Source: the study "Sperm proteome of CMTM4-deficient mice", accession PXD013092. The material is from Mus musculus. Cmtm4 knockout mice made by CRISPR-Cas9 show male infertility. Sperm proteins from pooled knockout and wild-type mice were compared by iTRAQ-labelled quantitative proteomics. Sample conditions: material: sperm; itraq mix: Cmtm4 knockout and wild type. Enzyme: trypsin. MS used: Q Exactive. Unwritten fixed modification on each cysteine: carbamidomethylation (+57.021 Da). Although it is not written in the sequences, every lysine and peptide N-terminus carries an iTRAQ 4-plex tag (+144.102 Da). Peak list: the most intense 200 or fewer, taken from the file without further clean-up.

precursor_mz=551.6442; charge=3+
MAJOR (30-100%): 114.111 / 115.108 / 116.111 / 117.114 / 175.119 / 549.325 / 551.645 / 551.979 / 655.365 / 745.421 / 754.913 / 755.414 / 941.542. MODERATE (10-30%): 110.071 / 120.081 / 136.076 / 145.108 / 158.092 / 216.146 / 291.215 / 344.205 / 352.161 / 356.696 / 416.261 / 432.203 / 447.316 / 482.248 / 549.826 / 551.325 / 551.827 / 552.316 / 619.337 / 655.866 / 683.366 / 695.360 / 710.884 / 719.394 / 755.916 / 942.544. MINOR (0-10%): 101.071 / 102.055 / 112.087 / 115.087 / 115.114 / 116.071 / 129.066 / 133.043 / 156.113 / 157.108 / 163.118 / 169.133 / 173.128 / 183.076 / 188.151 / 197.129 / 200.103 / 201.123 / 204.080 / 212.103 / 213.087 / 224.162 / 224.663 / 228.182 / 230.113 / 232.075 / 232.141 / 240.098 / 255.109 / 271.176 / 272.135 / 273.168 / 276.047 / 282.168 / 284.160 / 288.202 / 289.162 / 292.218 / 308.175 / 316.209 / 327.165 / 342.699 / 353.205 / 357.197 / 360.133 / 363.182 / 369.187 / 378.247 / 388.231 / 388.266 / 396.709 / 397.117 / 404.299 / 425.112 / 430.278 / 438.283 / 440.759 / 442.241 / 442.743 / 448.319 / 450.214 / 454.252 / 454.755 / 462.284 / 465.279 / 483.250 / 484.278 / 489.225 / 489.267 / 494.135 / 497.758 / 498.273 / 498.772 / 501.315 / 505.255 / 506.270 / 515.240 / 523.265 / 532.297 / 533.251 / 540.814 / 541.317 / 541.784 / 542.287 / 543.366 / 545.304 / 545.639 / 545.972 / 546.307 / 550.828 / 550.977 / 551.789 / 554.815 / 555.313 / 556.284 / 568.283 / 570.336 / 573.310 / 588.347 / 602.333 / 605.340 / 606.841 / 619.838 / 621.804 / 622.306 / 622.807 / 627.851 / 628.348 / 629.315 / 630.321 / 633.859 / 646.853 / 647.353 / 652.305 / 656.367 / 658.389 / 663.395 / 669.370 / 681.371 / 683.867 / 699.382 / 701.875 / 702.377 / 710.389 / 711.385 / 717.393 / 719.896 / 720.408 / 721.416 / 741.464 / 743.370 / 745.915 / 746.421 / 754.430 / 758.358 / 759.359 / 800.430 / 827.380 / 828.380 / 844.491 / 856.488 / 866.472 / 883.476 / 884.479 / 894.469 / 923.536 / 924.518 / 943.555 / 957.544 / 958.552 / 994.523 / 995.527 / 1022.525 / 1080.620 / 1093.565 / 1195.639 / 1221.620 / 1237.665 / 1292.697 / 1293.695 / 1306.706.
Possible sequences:
1. AQPDRPVSLEQLR (firm)
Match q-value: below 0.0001
Taxon: Mus musculus
Observed mass: 1651.911 Da
Residues the ladder does not order: none
Fragment assignments: 551.65 = parent+++; 116.11 = reporter; 117.11 = reporter; 114.11 = reporter; 115.11 = reporter; 941.54 = y8; 175.12 = y1; 655.37 = y11++; 551.98 = parent+++ isotope; 549.33 = y9++; 745.42 = y6; 719.39 = y12++; 145.11 = tag ion; 344.21 = b2; 619.34 = b10++; 942.54 = y8 isotope; 552.32 = parent+++ 2nd isotope; 655.87 = y11++ isotope; 356.70 = b5++; 710.88 = y12-NH3++; 216.15 = b1; 416.26 = y3; 695.36 = b5-NH3; 549.83 = y9++ isotope; 158.09 = y1-NH3; 683.37 = b11++; 556.28 = b4; 188.15 = a1; 545.30 = y4; 719.90 = y12++ isotope; 844.49 = y7; 540.81 = y9-NH3++; 710.39 = y12-H2O++; 746.42 = y6 isotope; 498.27 = b8++; 658.39 = y5; 169.13 = int(PV-CO); 1292.70 = y11-NH3; 554.82 = b9++; 101.07 = imm Q; 173.13 = int(SL-CO); 271.18 = y2-NH3; 112.09 = imm R-NH3; 545.97 = parent-NH3+++; 619.84 = b10++ isotope; 646.85 = y11-NH3++; 102.06 = imm E; 711.39 = y12-NH3++ isotope; 369.19 = int(PDR); 546.31 = parent-NH3+++ isotope; 213.09 = int(PD); 316.21 = a2; 647.35 = y11-NH3++ isotope; 288.20 = y2; 157.11 = y1-H2O; 1080.62 = y9-NH3; 683.87 = b11++ isotope; 197.13 = int(PV); 1237.67 = b10; 201.12 = int(SL); 656.37 = y11++ 2nd isotope; 541.32 = y9-NH3++ isotope; 284.16 = int(PVS); 1195.64 = y10-NH3; 924.52 = y8-NH3; 1293.70 = y11-NH3 isotope; 489.27 = b8-H2O++; 272.14 = int(DR); 943.56 = y8 2nd isotope; 923.54 = y8-H2O; 606.84 = y10++; 555.31 = b9++ isotope; 357.20 = b5++ isotope; 396.71 = b6-NH3++; 484.28 = int(LEQL); 498.77 = b8++ isotope; 115.11 = reporter